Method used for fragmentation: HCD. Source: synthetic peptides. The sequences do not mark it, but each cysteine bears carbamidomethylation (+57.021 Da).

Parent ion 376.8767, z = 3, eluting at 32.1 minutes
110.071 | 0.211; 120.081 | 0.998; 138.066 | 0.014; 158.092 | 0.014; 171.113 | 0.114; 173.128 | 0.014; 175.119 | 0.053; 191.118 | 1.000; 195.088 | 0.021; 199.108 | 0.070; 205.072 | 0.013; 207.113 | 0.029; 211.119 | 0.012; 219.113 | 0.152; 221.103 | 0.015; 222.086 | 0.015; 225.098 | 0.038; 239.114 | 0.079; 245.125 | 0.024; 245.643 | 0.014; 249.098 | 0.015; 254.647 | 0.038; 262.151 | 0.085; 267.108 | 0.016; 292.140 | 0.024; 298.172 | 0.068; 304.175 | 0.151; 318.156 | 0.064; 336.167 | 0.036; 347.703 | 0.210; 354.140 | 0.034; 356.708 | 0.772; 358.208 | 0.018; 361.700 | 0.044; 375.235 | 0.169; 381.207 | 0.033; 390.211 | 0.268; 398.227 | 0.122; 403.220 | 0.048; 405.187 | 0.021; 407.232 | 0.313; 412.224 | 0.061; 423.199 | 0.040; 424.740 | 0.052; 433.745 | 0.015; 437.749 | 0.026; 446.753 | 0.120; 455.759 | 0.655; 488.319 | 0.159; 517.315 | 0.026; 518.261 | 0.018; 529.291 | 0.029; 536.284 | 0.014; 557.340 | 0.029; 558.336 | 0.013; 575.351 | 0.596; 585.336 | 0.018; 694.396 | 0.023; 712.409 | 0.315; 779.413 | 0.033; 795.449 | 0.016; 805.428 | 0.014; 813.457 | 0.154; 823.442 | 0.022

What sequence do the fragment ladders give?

Precursor at m/z 376.8767 and 3+, hence neutral mass 1127.608 Da.

y series, reading in from the C-terminus, initial value water plus a proton (19.018):
y1 175.119: +156.101 = R
y2 262.151: +87.032 = S
y3 375.235: +113.084 = L/I
y4 488.319: +113.084 = L/I
y5 575.351: +87.032 = S
y6 712.409: +137.058 = H
y7 813.457: +101.048 = T
Final y -> MH+: 315.16 = a gap (residues unknown)

Together the steps give [315.16 Da]THSLLSR, with each open stretch written as its mass. Leu and Ile weigh the same, so both are written L.

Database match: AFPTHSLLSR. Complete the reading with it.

- AFP: calculated 315.158, observed 315.16
Calculated mass 1127.609 Da; observed 1127.608 Da.

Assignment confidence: 99%
Peak identities: {"y1": 175.119, "y2": 262.151, "y3": 375.235, "y4": 488.319, "y5": 575.351, "y6": 712.409, "y6++": 356.708, "y7": 813.457, "y7++": 407.232, "y8++": 455.759, "y8+++": 304.175, "y9++": 529.291, "b2": 219.113, "y1-NH3": 158.092, "y2-NH3": 245.125, "y3-NH3": 358.208, "y5-H2O": 557.340, "y6-H2O": 694.396, "y6-H2O++": 347.703, "y7-H2O": 795.449, "y7-H2O++": 398.227, "y8-H2O++": 446.753, "a2": 191.118, "PT-CO internal": 171.113, "PT internal": 199.108, "TH-CO internal": 211.119, "TH-H2O internal": 221.103, "HS internal": 225.098, "TH internal": 239.114, "PTH-H2O internal": 318.156, "PTH internal": 336.167, "PTHS internal": 423.199, "PTHSL internal": 536.284, "immonium H": 110.071, "immonium F": 120.081}